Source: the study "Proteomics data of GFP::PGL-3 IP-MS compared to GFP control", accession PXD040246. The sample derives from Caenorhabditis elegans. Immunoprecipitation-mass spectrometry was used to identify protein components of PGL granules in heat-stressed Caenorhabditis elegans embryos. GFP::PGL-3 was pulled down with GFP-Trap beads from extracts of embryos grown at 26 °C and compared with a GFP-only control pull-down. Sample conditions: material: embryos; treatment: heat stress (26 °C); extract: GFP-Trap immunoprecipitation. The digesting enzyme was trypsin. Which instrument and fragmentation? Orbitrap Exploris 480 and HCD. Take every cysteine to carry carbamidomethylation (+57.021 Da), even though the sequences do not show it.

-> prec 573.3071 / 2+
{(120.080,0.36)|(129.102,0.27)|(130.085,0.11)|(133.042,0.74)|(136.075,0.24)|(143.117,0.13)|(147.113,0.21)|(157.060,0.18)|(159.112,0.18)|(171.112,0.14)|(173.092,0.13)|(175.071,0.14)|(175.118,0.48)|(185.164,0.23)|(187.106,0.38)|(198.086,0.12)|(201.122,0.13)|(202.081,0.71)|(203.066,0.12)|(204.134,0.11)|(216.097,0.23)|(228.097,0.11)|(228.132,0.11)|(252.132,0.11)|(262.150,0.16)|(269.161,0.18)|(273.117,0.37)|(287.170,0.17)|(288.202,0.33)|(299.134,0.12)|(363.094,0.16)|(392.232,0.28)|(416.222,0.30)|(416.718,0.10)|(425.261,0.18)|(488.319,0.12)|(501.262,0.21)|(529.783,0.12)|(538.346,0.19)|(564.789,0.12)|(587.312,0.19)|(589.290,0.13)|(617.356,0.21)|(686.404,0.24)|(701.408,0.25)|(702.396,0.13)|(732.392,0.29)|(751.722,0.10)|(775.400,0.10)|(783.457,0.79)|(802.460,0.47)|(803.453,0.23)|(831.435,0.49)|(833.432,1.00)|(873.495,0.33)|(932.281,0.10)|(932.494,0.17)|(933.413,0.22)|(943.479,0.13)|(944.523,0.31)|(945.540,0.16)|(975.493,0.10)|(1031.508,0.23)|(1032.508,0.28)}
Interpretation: SNAATYLHLR
Confidence in the match: firm
Monoisotopic mass: 1144.5989 Da; Mass error: +0.6 ppm; Cleavages seen: 9 of 9; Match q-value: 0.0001; Protein: Ral GTPase-activating protein subunit alpha/beta N-terminal domain-containing protein (hgap-2, A0A1I6CM66); Protein's organism: Caenorhabditis elegans
Peak annotations:
{(120.080,0.36) = ?|(129.102,0.27) = ?|(130.085,0.11) = ?|(133.042,0.74) = ?|(136.075,0.24) = imm Y|(143.117,0.13) = ?|(147.113,0.21) = ?|(157.060,0.18) = ?|(159.112,0.18) = ?|(171.112,0.14) = ?|(173.092,0.13) = ?|(175.071,0.14) = ?|(175.118,0.48) = y1|(185.164,0.23) = ?|(187.106,0.38) = ?|(198.086,0.12) = ?|(201.122,0.13) = ?|(202.081,0.71) = b2|(203.066,0.12) = ?|(204.134,0.11) = ?|(216.097,0.23) = ?|(228.097,0.11) = ?|(228.132,0.11) = ?|(252.132,0.11) = ?|(262.150,0.16) = ?|(269.161,0.18) = ?|(273.117,0.37) = b3|(287.170,0.17) = ?|(288.202,0.33) = y2|(299.134,0.12) = ?|(363.094,0.16) = ?|(392.232,0.28) = ?|(416.222,0.30) = ?|(416.718,0.10) = ?|(425.261,0.18) = y3|(488.319,0.12) = ?|(501.262,0.21) = ?|(529.783,0.12) = y9++|(538.346,0.19) = y4|(564.789,0.12) = precursor-NH3++|(587.312,0.19) = ?|(589.290,0.13) = ?|(617.356,0.21) = ?|(686.404,0.24) = ?|(701.408,0.25) = y5|(702.396,0.13) = ?|(732.392,0.29) = ?|(751.722,0.10) = ?|(775.400,0.10) = ?|(783.457,0.79) = ?|(802.460,0.47) = y6|(803.453,0.23) = ?|(831.435,0.49) = ?|(833.432,1.00) = ?|(873.495,0.33) = y7|(932.281,0.10) = ?|(932.494,0.17) = ?|(933.413,0.22) = ?|(943.479,0.13) = ?|(944.523,0.31) = y8|(945.540,0.16) = ?|(975.493,0.10) = ?|(1031.508,0.23) = ?|(1032.508,0.28) = ?}